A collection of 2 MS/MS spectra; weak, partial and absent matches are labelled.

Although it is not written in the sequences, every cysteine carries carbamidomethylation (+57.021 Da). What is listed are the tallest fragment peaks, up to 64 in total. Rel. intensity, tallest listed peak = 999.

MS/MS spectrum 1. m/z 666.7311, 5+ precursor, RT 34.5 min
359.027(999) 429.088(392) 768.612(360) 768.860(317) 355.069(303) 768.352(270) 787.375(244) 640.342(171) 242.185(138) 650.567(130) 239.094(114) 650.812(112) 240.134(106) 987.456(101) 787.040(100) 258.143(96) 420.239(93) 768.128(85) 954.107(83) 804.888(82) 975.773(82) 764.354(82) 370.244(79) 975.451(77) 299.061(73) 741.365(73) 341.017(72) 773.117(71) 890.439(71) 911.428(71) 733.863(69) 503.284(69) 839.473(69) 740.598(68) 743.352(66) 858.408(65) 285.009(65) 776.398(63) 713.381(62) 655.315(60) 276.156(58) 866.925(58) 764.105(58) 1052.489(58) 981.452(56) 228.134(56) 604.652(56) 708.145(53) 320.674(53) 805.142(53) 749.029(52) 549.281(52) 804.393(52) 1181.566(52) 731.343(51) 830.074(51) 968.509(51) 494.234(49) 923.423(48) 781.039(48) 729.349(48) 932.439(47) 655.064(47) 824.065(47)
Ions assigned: y2 (276.156) | y4 (503.284) | y5 (640.342) | y5 2+ (320.674) | y7 (839.473) | y7 2+ (420.239) | y8 (968.509) | y9 2+ (549.281) | y18 3+ (749.029) | y19 3+ (787.040) | y23 3+ (954.107) | b2 (242.185) | b3 (370.244) | b6 (713.381) | y2-H2O (258.143) | y19 3+ iso1 (787.375)
Match: LKQVEDEKNSFREQLEEEEEAKHNLEK via the M+1 peak
Confidence in the match: 60%
Could also be: LKQVEDEKN(deam)SFREQLEEEEEAKHNLEK (prob. 20%); LKQVEDEKNSFREQ(deam)LEEEEEAKHNLEK (prob. 10%)

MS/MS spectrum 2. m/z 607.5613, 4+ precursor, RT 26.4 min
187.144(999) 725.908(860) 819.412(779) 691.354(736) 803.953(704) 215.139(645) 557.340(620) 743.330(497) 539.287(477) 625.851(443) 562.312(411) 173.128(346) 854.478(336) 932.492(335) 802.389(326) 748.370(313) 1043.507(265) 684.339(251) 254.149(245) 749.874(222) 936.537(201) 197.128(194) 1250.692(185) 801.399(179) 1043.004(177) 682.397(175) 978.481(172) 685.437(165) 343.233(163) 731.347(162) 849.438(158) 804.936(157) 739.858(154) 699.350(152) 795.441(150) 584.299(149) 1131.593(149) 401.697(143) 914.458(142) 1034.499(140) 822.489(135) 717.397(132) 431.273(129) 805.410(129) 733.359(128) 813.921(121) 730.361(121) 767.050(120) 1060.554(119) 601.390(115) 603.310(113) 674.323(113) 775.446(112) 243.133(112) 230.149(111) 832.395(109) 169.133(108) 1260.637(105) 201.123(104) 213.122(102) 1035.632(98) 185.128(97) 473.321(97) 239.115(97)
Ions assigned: y3 (431.273) | y4 (562.312) | y5 (691.354) | y6 (819.412) | y7 (932.492) | y8 (1060.554) | y9 (1131.593) | y10 (1260.637) | y11 2+ (699.350) | y12 2+ (749.874) | y13 2+ (813.921) | y14 2+ (849.438) | y16 2+ (978.481) | y17 2+ (1043.004) | y18 3+ (733.359) | y19 3+ (767.050) | b2 (230.149) | b3 (343.233) | b6 (730.361) | b7 (801.399) | b10 2+ (584.299) | b12 2+ (684.339) | b13 2+ (748.370) | y5-NH3 (674.323) | y6-NH3 (802.389) | y6-NH3 2+ (401.697) | y13-NH3 2+ (805.410) | y17-NH3 2+ (1034.499) | b2-NH3 (213.122) | b13-NH3 2+ (739.858) | prec-NH3 4+ (603.310) | internal TL-CO (187.144) | internal TL-H2O (197.128) | internal TL (215.139) | internal TH (239.115) | internal LE (243.133) | y17 2+ iso1 (1043.507)
Match: KTLEEEAKTHEAQIQEMRQK
Confidence in the match: 99%
Chemical formula: C101H171N31O36S | Matched intensity: 56%

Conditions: Sample source (organism): Homo sapiens. Proteomic study of a single rheumatoid arthritis patient with inadequate response to DMARDs, sampled before and after 4 months of IL6 receptor inhibition with tocilizumab. Five leukocyte populations (CD14, CD4, CD8, CD19, CD56) were isolated by positive enrichment and profiled, with three replicate runs per population and time point. Sample conditions: clinical group: rheumatoid arthritis; material: CD14+ monocytes; method: LC-MS/MS Q Exactive. The digestion used trypsin. Fragmentation | HCD.